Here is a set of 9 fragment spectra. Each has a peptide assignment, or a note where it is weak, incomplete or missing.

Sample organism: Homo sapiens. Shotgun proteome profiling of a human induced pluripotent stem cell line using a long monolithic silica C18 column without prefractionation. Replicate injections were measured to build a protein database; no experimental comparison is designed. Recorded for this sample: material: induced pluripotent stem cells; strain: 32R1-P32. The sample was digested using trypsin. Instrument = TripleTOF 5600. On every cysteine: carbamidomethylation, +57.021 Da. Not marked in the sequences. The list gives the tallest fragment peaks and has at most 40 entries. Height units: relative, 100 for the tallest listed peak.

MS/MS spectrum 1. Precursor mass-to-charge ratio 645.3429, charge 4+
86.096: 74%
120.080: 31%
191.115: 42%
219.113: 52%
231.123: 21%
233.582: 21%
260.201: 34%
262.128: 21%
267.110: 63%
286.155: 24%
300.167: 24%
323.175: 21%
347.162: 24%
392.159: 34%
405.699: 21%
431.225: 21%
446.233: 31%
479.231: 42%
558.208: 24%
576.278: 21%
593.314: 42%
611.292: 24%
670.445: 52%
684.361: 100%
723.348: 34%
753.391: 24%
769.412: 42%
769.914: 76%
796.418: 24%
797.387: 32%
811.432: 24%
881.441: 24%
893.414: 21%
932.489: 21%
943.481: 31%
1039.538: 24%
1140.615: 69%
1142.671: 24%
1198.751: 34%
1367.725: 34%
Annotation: 260.201 (y2 +LK), 1039.538 (y8), 1140.615 (y9 +T), 1367.725 (y12 +GGL), 684.361 (y12²⁺), 769.412 (y14²⁺ +GL), 219.113 (b2 +FA), 446.233 (b4 +IN), 593.314 (b5 +F), 811.432 (b22³⁺), 576.278 (b5-NH3), 723.348 (b6-NH3), 191.115 (a2), 267.110 (internal-EH), 86.096 (immonium L/I), 120.080 (immonium F), 769.914 (y14²⁺ isotope)
Match: FAINFFTSIGLGGLTDELREHLK
ID confidence: 90%
Other possibilities: none

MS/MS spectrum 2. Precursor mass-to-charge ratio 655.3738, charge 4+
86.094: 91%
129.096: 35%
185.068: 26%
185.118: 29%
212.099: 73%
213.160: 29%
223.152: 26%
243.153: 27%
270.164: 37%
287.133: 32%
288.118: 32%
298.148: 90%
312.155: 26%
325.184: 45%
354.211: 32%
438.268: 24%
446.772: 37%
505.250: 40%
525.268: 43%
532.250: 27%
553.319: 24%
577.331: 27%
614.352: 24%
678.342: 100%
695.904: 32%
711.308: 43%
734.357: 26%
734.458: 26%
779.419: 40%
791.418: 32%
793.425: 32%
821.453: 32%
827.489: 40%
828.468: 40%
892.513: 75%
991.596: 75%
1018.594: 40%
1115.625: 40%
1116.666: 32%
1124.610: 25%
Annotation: 678.342 (y6), 791.418 (y7 +I), 1115.625 (y10 +PNL), 892.513 (b8), 446.772 (b8²⁺), 991.596 (b9 +V), 695.904 (b14²⁺), 287.133 (internal-SAAG), 288.118 (internal-TAD), 325.184 (internal-IPN), 438.268 (internal-IPNL), 86.094 (immonium L/I)
Match: KHTILADIVISAAGIPNLITADMIK
ID confidence: 90%
Other possibilities: none

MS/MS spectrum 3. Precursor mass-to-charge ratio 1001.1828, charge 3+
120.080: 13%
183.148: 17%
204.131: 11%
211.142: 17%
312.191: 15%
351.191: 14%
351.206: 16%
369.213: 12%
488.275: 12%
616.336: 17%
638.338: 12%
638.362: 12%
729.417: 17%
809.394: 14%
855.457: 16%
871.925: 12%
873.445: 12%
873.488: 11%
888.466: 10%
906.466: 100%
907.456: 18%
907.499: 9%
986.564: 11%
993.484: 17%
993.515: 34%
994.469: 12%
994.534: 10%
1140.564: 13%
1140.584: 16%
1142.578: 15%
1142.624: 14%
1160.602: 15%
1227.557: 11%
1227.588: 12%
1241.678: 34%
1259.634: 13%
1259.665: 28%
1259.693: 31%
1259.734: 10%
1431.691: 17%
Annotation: 204.131 (y2 +GK), 351.206 (y3 +F), 638.362 (y6 +SSL), 906.466 (y9 +PGN), 993.515 (y10 +S), 1140.564 (y11 +F), 1227.588 (y12 +S), 1431.691 (y14 +GF), 871.925 (y17²⁺ +PLT), 616.336 (b6), 729.417 (b7 +L), 986.564 (b10 +GSL), 1160.602 (b12 +SS), 1259.693 (b13 +V), 888.466 (y9-H2O), 211.142 (b2-NH3), 855.457 (b9-H2O), 1142.624 (b12-H2O), 1241.678 (b13-H2O), 312.191 (internal-PLT), 369.213 (internal-PLTG), 120.080 (immonium F)
Match: KVDSSVLGSLSSVPLTGFSFSPGNSSLFGK
ID confidence: 90%
Other possibilities: none

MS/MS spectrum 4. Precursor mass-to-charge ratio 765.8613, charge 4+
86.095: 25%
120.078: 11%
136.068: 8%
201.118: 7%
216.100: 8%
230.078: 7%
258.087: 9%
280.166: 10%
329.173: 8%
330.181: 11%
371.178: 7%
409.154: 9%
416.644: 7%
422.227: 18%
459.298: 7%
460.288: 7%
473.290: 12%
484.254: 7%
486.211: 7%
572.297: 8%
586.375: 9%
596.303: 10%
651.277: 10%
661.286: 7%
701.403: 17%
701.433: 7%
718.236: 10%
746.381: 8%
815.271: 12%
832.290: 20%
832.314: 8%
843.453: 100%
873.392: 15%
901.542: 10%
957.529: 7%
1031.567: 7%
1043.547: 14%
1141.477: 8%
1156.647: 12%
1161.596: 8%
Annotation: 459.298 (y4), 701.433 (y6 +EL), 901.542 (y8 +TV), 1161.596 (y10 +ME), 718.236 (b6), 832.290 (b7 +N), 572.297 (y10-H2O²⁺), 815.271 (b7-NH3), 216.100 (internal-SAG), 86.095 (immonium L/I)
Match: CDQDAQNPLSAGLQGACLMETVELLQAK
ID confidence: 60%
Other possibilities: none

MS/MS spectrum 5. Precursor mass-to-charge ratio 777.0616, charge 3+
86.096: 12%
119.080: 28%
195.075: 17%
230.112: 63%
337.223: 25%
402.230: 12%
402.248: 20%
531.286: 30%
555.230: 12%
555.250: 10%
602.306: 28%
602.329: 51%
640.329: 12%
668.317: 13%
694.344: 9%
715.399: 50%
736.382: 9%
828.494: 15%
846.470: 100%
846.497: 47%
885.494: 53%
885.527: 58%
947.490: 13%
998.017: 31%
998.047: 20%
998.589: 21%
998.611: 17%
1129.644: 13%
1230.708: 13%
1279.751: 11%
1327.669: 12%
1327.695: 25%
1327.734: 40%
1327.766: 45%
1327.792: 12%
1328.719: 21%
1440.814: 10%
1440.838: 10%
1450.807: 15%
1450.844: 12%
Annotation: 402.248 (y4), 531.286 (y5 +E), 736.382 (y13²⁺), 230.112 (b2 +TQ), 86.096 (immonium L/I)
Match: TQEELKELQAERQSQEVAGR
ID confidence: 60%
Other possibilities: none

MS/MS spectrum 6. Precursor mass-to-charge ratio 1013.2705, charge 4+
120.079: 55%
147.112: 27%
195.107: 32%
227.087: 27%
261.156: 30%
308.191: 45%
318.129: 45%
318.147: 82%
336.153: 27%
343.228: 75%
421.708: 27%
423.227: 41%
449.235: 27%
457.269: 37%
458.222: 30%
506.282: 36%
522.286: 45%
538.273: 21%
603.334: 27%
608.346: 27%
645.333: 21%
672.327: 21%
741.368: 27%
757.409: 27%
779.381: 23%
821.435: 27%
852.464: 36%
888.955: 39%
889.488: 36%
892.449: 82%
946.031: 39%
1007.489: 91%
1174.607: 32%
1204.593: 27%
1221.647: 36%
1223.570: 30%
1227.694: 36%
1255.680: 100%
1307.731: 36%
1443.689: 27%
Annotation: 147.112 (y1 +K), 343.228 (y3 +PV), 457.269 (y4 +N), 892.449 (y8), 1007.489 (y9 +D), 336.153 (b3 +STF), 449.235 (b4 +L), 852.464 (b16²⁺), 1204.593 (y11-NH3), 318.147 (b3-H2O), 458.222 (internal-QTLD), 522.286 (internal-PPEVV), 120.079 (immonium F)
Match: STFLPPLPTSVQNLAHPPEVVLTDFQTLDGSQYNPVK
ID confidence: 60%
Other possibilities: none

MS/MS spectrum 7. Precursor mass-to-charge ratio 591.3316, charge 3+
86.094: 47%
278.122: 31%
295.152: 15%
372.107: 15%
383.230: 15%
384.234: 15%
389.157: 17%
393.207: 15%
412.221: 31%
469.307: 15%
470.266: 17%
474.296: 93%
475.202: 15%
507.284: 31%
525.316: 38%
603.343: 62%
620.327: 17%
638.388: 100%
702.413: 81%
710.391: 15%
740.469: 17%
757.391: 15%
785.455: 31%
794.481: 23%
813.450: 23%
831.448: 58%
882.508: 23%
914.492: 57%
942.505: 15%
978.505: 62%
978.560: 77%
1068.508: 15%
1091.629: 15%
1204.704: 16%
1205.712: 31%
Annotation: 474.296 (y4), 603.343 (y5 +E), 702.413 (y6 +V), 831.448 (y7 +E), 1091.629 (y9 +LF), 1204.704 (y10 +L), 794.481 (b9), 813.450 (y7-H2O), 412.221 (internal-PGSAV), 86.094 (immonium L/I)
Match: GVPGSAVLLFEVELVSR
ID confidence: 90%
Other possibilities: none

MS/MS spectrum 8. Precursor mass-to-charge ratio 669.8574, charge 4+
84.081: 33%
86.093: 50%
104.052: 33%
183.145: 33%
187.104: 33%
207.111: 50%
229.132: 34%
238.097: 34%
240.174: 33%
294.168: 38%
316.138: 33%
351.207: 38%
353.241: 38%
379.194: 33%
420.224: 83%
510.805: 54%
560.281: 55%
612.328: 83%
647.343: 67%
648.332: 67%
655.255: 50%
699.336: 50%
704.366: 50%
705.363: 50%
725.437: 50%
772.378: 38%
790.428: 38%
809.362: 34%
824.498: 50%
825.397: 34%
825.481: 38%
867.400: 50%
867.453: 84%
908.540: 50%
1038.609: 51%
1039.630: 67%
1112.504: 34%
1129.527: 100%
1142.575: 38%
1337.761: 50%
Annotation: 420.224 (y4), 647.343 (y6 +NI), 704.366 (y7 +G), 1129.527 (y10 +FDY), 725.437 (b6), 824.498 (b7 +V), 1337.761 (b12), 1112.504 (y10-NH3), 867.453 (y16-H2O²⁺), 510.805 (b9-H2O²⁺), 86.093 (immonium L/I)
Match: INRIDIVTLLEGPIFDYGNISGTR
ID confidence: 90%
Other possibilities: none

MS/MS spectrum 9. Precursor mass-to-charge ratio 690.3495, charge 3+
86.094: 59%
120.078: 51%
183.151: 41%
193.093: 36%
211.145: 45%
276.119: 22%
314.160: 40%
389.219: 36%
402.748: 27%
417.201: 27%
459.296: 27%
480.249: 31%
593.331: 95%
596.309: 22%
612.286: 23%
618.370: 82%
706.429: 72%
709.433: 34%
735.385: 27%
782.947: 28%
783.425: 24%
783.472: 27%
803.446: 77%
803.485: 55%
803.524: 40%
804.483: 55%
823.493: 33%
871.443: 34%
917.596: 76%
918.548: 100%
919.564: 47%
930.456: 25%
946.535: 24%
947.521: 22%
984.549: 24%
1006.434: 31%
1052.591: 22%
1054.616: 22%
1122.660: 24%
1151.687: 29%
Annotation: 480.249 (y4), 593.331 (y5 +I), 706.429 (y6 +L), 803.485 (y7 +P), 1006.434 (b9-H2O), 86.094 (immonium L/I), 804.483 (y7 isotope)
Match: MSLIDDDFSLEPLISAFR
ID confidence: 60%
Other possibilities: none